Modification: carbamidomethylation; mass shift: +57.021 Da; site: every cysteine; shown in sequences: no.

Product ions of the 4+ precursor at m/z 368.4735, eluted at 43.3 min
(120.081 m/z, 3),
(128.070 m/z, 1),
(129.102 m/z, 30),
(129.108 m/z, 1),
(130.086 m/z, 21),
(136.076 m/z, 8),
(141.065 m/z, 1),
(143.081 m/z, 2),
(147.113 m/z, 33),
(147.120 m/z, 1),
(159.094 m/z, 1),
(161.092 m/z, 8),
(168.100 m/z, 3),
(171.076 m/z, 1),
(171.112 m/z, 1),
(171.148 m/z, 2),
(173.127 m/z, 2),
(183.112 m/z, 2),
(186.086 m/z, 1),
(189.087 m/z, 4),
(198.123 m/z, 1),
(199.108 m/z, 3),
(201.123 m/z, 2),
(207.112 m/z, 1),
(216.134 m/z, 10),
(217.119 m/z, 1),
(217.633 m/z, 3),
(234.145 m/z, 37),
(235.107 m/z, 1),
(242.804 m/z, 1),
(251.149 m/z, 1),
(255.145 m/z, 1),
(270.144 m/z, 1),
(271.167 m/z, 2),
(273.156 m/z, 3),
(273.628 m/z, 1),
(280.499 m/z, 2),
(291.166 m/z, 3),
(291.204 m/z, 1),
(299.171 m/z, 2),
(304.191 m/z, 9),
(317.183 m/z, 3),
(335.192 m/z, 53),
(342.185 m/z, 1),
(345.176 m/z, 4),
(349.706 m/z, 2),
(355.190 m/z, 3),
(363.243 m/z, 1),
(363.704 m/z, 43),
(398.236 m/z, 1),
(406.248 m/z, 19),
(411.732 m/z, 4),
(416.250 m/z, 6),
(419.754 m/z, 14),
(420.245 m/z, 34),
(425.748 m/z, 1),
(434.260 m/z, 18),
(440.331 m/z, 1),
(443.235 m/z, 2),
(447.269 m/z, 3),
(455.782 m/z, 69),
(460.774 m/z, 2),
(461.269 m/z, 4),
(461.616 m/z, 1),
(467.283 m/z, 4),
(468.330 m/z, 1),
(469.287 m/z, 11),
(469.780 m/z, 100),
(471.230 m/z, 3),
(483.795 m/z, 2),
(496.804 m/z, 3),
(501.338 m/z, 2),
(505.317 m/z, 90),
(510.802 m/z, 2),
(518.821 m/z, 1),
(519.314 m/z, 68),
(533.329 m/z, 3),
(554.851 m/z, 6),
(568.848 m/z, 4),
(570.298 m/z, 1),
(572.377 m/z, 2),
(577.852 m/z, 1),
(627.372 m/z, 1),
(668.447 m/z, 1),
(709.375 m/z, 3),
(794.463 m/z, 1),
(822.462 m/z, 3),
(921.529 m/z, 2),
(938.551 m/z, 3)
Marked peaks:
ion	m/z
b8^2	469.780
b9^2	519.314
y3	335.192
b6^2	363.704
y2	234.145
b7^2	420.245
y1	147.113
y1-H2O	129.102
y1-NH3	130.086
y4	434.260
y2-H2O	216.134
TS-CO internal	161.092
y4-H2O	416.250
y12^3	467.283
b10^2	568.848
b8-NH3^2	461.269
TS internal	189.087
b7-NH3^2	411.732
b6-NH3^2	355.190
y3-H2O	317.183
b4	471.230
y3^2	168.100
b7-NH3	822.462
b8	938.551
y5	533.329
y4^2	217.633
b6-NH3	709.375
VT-CO internal	173.127
b9-NH3^2	510.802
b8-NH3	921.529
VT-H2O internal	183.112
b8-H2O^2	460.774
b7^3	280.499
a4	443.235
VT internal	201.123
VRLV internal	468.330
TS-H2O internal	171.076
b2	186.086
b3	342.185
y2-NH3	217.119
b6^3	242.804
b5	570.298
y3-H2O^2	159.094
Assignment: ANREVRLVVVTSK [almost certain, 99%]
Elemental formula: C63H115N21O19
Mass error: -2.0 ppm
Matched intensity: 65%
Bond coverage: 12 of 12
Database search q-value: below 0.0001
Organism: Trichoplusia ni
Measured neutral mass: 1469.865 Da
Order not shown by the fragments: none

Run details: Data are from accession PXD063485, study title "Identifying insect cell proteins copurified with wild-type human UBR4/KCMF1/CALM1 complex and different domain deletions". Sample from Trichoplusia ni. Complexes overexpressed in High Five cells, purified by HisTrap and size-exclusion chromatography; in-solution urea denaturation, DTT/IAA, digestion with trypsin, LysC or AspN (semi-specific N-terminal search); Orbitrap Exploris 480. Experimental condition: strain: High Five cells; material: purified recombinant human UBR4/KCMF1/CALM1 complex with copurified insect proteins; extract: HisTrap affinity and size-exclusion purification. The proteins underwent trypsin digestion. Fragment spectra were generated by HCD and measured on Orbitrap Exploris 480.